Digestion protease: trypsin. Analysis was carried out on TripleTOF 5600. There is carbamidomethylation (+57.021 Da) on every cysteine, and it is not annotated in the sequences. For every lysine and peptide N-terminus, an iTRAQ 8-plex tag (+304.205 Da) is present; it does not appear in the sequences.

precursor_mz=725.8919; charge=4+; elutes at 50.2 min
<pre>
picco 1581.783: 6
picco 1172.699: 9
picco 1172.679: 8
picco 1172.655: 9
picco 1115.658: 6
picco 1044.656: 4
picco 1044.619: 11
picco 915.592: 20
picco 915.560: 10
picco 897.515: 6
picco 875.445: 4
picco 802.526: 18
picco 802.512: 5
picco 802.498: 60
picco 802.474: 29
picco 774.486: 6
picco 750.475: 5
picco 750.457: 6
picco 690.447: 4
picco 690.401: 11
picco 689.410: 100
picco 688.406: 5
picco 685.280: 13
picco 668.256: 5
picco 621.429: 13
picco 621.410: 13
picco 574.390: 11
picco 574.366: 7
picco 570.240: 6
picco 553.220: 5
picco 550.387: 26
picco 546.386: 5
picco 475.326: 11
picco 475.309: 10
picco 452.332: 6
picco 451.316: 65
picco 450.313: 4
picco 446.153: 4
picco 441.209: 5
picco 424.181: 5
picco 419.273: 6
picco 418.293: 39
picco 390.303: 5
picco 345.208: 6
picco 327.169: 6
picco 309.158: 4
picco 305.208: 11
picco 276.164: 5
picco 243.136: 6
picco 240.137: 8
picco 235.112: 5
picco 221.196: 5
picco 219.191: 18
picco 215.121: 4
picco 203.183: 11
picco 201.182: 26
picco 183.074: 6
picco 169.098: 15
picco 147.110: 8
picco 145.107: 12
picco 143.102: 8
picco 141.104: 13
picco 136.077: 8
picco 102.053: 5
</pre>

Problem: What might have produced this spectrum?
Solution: LGVDIIEAGFPAASNEDFEAVK 99%

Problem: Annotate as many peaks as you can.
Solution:
m/z 451.316: y1
m/z 550.387: y2
m/z 621.429: y3
m/z 750.475: y4
m/z 1581.783: y12
m/z 418.293: b1
m/z 475.326: b2
m/z 574.390: b3
m/z 689.410: b4
m/z 802.498: b5
m/z 915.592: b6
m/z 1044.619: b7
m/z 1115.658: b8
m/z 1172.679: b9
m/z 390.303: a1
m/z 546.386: a3
m/z 141.104: int. PA-CO
m/z 169.098: int. PA
m/z 327.169: int. PAAS
m/z 441.209: int. PAASN
m/z 446.153: int. SNED
m/z 102.053: Imm-E

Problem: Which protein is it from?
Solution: 2-isopropylmalate synthase (Ahy_B09g099473, A0A444XTV0), residues 112 to 133 (other genes whose proteins hold it: 2).

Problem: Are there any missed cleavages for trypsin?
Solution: No, none.

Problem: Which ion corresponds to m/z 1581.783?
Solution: At m/z 1581.783 the ion is y12, which denotes the last 12 residues (PAASNEDFEAVK), charge 1+.